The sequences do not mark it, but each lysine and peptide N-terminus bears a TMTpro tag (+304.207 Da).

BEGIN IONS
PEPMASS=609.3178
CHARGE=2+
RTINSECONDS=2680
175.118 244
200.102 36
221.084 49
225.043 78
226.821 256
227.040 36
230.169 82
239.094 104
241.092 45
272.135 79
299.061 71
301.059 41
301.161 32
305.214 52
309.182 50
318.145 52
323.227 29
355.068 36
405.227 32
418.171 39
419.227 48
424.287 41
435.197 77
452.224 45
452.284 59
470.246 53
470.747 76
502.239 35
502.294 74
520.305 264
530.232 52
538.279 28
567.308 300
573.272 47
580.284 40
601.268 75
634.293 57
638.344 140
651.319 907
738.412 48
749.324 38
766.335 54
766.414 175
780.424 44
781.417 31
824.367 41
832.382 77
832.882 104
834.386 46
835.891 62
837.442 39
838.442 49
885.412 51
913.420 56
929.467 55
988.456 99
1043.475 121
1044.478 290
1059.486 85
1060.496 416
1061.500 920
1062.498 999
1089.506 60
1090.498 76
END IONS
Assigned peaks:
175.12  y1+
452.22  y3+
580.28  y4+
651.32  y5+
452.28  b1+
567.31  b2+
638.34  b3+
929.47  b5+
272.14  y2-NH3+
435.20  y3-NH3+
634.29  y5-NH3+
749.32  y6-NH3+
424.29  a1+
305.21  tag ion
Rank 1: FDAQYNR [99%]
PTMs: only the fixed ones
Formula: C48[13C]7H81N13[15N]2O16
Calculated monoisotopic mass: 1216.6161 Da
Precursor error: +4.0 ppm
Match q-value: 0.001
Protein match: Replicative DNA helicase (dnaB, Q6MRN7)
Protein's organism: Bdellovibrio bacteriovorus
Precursor neutral mass: 1216.621 Da
Stretches of unproven order: none

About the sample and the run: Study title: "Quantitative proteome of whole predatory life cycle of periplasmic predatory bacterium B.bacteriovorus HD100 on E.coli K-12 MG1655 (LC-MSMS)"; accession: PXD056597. The sample was sourced from Bdellovibrio bacteriovorus HD100. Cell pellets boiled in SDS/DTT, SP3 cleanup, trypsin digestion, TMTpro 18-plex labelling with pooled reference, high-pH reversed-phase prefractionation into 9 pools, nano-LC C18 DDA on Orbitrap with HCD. Conditions of this sample: strain: HD100 and K-12 MG1655; material: cell pellet; genotype: wild type; medium: Ca/HEPES buffer. Proteins were subjected to digestion with trypsin. Acquisition was done on Orbitrap Fusion Lumos.